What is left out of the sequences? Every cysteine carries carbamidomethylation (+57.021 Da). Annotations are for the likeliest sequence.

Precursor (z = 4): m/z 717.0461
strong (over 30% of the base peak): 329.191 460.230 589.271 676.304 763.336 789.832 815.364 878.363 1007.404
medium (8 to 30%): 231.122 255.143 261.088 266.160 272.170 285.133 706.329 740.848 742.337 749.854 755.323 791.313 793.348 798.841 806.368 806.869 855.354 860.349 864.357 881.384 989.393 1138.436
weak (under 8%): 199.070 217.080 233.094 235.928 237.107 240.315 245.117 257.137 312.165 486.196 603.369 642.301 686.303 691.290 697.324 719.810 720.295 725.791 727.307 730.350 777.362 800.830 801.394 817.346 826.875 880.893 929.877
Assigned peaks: internal-ES-18 = 199.070, internal-ES = 217.080, internal-ME-28 = 233.094, y2-17 = 255.143, internal-HF-28 = 257.137, internal-ME = 261.088, b2 = 266.160, y2 = 272.170, internal-HF = 285.133, y3-17 = 312.165, y3 = 329.191, y4 = 460.230, y5 = 589.271, b12-98^2 = 642.301, y6 = 676.304, b12^2 = 691.290, b14-98^2 = 706.329, b13^2 = 719.810, b6 = 730.350, b15-98^2 = 749.854, b14^2 = 755.323, y7 = 763.336, b15-18^2 = 789.832, b15^2 = 798.841, b16-98^2 = 815.364, b16-18^2 = 855.354, y8-18 = 860.349, b16^2 = 864.357, y8 = 878.363, b17-98^2 = 880.893, b17^2 = 929.877, y9-18 = 989.393, y9 = 1007.404, y10 = 1138.436
Match: KHFESTGRAS[Phospho]AEGASMMEDSSEMGPR
Conf.: 70%
Other possibilities: KHFES[Phospho]TGRASAEGASMMEDSSEMGPR (20%); KHFEST[Phospho]GRASAEGASMMEDSSEMGPR (5%)

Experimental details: Material from Xenopus tropicalis was analysed. The sample: material: whole embryo lysate, soluble fraction; genotype: mink1 crispant; treatment: Cas9 with mink1 sgRNA injection; time: stage 12. MS used: LTQ Orbitrap Elite.